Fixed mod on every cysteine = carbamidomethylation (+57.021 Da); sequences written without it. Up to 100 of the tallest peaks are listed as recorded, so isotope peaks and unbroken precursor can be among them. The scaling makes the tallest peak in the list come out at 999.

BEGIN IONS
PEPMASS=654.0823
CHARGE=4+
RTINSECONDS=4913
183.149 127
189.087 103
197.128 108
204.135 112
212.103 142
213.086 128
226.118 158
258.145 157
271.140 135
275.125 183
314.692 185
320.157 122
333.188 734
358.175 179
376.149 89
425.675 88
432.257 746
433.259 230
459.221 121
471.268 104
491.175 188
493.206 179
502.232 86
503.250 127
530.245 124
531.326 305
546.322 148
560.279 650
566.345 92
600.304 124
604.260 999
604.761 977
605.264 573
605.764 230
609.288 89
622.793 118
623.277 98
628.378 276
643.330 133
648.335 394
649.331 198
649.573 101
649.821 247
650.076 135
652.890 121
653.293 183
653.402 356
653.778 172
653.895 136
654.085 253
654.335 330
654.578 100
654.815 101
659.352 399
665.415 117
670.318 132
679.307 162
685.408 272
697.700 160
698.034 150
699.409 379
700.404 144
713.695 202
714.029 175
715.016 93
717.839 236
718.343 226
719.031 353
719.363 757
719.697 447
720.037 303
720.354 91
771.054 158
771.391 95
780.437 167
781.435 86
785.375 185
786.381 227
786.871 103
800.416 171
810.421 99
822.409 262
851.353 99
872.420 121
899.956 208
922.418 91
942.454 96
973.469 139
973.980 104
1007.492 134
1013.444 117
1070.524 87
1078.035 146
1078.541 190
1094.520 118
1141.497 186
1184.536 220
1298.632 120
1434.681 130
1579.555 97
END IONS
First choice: TSNK(+27.99)PLM(+15.99)IIHHLDECPHSQALK
Reliability: 70%
Close rivals: (+27.99)-TSNKPLM(+15.99)IIHHLDECPHSQALK, probability 10%; TS(+27.99)NKPLM(+15.99)IIHHLDECPHSQALK, probability 5%
These differ only in where the modification sits.
Protein: Anterior gradient protein 2 homolog (AGR2, O95994)
Residues: 67-88
Measured neutral mass: 2612.300 Da
Fragment matches for the first candidate: {"189.087": "b2+", "333.188": "y6-H2O++", "358.175": "internal SNK(+27.99)", "459.221": "b4+", "546.322": "y5+", "649.573": "parent-H2O++++", "649.821": "parent-NH3++++", "650.076": "parent-NH3++++ isotope", "717.839": "y12++", "718.343": "y12++ isotope", "719.031": "y18+++", "719.363": "y18+++ isotope", "719.697": "y18+++ 2nd isotope", "720.037": "y18+++ 3rd isotope", "771.054": "y19+++", "771.391": "y19+++ isotope", "780.437": "y7+", "781.435": "y7+ isotope", "785.375": "b20+++", "786.381": "y13++", "1078.035": "y18++", "1078.541": "y18++ isotope", "1184.536": "y10+", "1434.681": "y12+"}

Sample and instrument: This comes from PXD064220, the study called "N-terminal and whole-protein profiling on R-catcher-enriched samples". Sample origin: Homo sapiens. Recorded for this sample: material: cell line lysate, R-catcher-enriched proteins; treatment: R-catcher pull-down (N-terminal arginylation binder); extract: whole-protein tryptic digest, high-pH RPLC fractionated; fraction: high-pH fraction 10. Digestion enzyme: trypsin. Run on Q Exactive, fragmented with HCD.